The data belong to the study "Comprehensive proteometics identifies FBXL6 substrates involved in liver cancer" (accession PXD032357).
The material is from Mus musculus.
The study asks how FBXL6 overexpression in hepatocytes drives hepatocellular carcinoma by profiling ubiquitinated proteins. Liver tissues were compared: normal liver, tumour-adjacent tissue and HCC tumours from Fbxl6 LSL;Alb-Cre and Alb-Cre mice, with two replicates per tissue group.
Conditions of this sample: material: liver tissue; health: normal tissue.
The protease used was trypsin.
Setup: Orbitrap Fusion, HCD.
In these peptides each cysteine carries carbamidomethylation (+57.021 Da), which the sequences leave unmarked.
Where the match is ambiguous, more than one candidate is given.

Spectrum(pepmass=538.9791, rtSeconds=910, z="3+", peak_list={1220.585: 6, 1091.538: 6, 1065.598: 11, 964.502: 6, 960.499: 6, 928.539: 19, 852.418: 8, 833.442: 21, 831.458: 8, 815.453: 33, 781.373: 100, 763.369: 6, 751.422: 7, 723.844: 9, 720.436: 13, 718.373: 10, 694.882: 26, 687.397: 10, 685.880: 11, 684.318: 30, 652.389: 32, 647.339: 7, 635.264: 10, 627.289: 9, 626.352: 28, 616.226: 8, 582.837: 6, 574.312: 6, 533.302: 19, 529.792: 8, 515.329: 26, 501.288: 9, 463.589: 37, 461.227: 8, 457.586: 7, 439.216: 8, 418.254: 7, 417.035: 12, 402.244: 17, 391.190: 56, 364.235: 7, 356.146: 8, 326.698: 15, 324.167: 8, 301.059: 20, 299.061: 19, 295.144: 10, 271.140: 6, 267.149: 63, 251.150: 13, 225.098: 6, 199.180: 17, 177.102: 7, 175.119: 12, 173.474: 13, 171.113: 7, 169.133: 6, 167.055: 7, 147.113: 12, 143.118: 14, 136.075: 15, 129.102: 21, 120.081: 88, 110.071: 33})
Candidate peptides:
1. ILHSVHLYHIVQR - 99%
Modifications: none; Theoretical neutral mass: 1613.9154 Da; Mass error: +0.0 ppm; Share of listed intensity explained: 37%; Bonds covered: 11 of 12; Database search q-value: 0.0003; Organism: Mus musculus; Observed mass: 1613.915 Da
Labelled peaks:
110.071 → imm H
136.075 → imm Y
175.119 → y1
199.180 → a2
324.167 → int HSV
326.698 → y5++
364.235 → b3
402.244 → y3
461.227 → int HSVH
463.589 → y11+++
501.288 → y12+++
515.329 → y4
533.302 → y8++
582.837 → y9++
626.352 → y10++
652.389 → y5
685.880 → y11-H2O++
687.397 → b6
694.882 → y11++
751.422 → y12++
815.453 → y6
928.539 → y7
1065.598 → y8